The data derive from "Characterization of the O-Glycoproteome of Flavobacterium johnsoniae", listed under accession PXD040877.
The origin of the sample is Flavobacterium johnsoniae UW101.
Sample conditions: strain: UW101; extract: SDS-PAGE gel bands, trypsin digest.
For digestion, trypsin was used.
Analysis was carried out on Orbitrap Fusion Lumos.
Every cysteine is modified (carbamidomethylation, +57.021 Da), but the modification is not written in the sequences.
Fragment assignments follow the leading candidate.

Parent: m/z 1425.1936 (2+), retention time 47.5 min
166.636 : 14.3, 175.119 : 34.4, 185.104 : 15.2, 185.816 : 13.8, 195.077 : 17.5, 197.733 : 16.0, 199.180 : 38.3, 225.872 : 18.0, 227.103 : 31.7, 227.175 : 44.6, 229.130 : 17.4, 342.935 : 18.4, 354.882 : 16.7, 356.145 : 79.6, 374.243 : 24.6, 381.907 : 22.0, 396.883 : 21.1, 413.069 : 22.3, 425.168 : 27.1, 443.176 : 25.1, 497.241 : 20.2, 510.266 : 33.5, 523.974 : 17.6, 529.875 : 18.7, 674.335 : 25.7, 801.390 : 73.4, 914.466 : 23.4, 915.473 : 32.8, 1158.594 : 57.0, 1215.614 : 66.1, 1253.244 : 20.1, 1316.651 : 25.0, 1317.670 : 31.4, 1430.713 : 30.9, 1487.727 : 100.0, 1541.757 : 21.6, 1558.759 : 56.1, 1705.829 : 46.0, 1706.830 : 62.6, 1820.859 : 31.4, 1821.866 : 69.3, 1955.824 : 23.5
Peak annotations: {"y1": 175.119, "a2": 199.180, "internal PE": 227.103, "b2": 227.175, "y2-NH3": 229.130, "internal PEE": 356.145, "b3": 374.243, "internal PEES": 443.176, "y4": 510.266, "y6": 801.390, "y7": 914.466, "y9": 1158.594, "y10": 1215.614, "y11": 1316.651, "y12": 1430.713, "y13": 1487.727, "y14": 1558.759, "y15": 1705.829, "y15 13C": 1706.830, "y16": 1820.859}
Interpretation: ILFNPEESVDFAGNTGPFIQYTYAR [99%]
Mods: none
Molecular formula: C132H189N31O40
Calculated mass: 2848.3708 Da
Precursor error: +0.6 ppm
Share of listed intensity explained: 64%
Backbone bonds with an ion: 14 of 24
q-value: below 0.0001
Order not fixed by the main ion series: N4-V9, P17-F18, Q20-Y21, T22-A24